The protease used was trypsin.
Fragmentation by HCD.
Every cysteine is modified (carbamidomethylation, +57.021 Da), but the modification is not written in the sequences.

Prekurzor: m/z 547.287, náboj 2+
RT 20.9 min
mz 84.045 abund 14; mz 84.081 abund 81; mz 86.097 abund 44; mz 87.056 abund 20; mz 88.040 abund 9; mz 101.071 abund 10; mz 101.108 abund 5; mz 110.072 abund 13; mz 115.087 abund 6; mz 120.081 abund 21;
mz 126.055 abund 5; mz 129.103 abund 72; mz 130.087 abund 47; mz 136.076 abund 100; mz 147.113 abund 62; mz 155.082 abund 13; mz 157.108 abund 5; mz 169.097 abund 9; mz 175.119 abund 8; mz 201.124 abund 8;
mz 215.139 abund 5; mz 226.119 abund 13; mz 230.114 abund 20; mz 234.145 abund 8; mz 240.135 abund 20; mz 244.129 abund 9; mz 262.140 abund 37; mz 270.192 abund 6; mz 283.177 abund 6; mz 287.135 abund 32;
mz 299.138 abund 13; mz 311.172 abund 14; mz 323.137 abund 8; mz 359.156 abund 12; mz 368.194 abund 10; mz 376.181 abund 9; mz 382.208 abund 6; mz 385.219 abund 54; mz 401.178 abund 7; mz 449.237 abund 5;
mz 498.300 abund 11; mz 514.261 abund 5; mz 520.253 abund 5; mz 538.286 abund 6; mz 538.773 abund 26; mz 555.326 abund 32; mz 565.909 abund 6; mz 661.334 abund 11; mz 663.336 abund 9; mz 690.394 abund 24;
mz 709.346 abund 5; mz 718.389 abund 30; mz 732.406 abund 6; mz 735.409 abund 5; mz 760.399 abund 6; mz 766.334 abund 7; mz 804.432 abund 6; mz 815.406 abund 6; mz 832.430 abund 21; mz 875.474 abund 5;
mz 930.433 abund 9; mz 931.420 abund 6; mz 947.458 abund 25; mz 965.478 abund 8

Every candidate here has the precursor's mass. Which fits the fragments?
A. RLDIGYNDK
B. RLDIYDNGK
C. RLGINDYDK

A, i.e. RLDIGYNDK. The b and y ion matches total 11 for A, 6 for B and 5 for C.

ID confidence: 0.99
Peak identities: [(84.081, "imm K-NH3"), (86.097, "imm L/I"), (87.056, "imm N"), (88.040, "imm D"), (101.108, "imm K"), (129.103, "y1-H2O"), (130.087, "y1-NH3"), (136.076, "imm Y"), (147.113, "y1"), (244.129, "y2-H2O"), (262.140, "y2"), (270.192, "b2"), (359.156, "y3-NH3"), (368.194, "b3-NH3"), (376.181, "y3"), (385.219, "b3"), (498.300, "b4"), (538.286, "precursor-H2O++"), (538.773, "precursor-NH3++"), (555.326, "b5"), (690.394, "a6"), (709.346, "y6"), (718.389, "b6"), (804.432, "a7"), (815.406, "b7-NH3"), (832.430, "b7"), (930.433, "b8-NH3"), (947.458, "b8")]
Further peaks fit a co-eluting peptide: REDIFVTSK/2 at m/z 547.80, with y2 234.145, b3 401.178, b4 514.261, b5 661.334, b6 760.399